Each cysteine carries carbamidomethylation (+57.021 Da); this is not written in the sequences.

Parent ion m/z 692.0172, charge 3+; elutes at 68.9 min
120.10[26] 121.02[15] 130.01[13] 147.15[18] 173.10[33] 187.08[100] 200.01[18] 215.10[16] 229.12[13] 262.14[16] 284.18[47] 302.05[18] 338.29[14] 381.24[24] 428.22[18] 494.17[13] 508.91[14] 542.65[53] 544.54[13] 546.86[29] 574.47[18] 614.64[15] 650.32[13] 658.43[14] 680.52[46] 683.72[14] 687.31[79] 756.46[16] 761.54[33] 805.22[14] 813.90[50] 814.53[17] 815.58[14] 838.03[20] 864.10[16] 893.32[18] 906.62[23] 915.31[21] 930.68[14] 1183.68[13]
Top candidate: DVSFPTISGSGPNGAIVHYR
Chance of being right: 90%
Could also be: -
Modifications: none | Elemental formula: C92H140N26O29 | Precursor mass error: +0.9 ppm | Matched intensity: 44% | Neutral mass: 2073.030 Da
What each peak is: {"187.08": "a2", "687.31": "y5", "542.65": "y10++ or y16+++", "813.90": "y16++", "284.18": "b3-H2O", "120.10": "imm F", "302.05": "b3", "574.47": "y4", "215.10": "b2", "338.29": "y2", "930.68": "y18++"}

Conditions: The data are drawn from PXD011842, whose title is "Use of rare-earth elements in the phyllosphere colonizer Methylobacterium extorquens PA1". Organism: Methylorubrum extorquens PA1. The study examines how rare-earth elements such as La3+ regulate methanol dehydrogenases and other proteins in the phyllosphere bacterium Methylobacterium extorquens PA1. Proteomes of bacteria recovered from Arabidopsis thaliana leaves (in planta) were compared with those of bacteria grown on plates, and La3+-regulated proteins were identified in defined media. The proteins had been digested by trypsin. Fragmentation by HCD; spectra measured on Orbitrap Fusion. The fragment scans are low resolution (about ±0.5 m/z).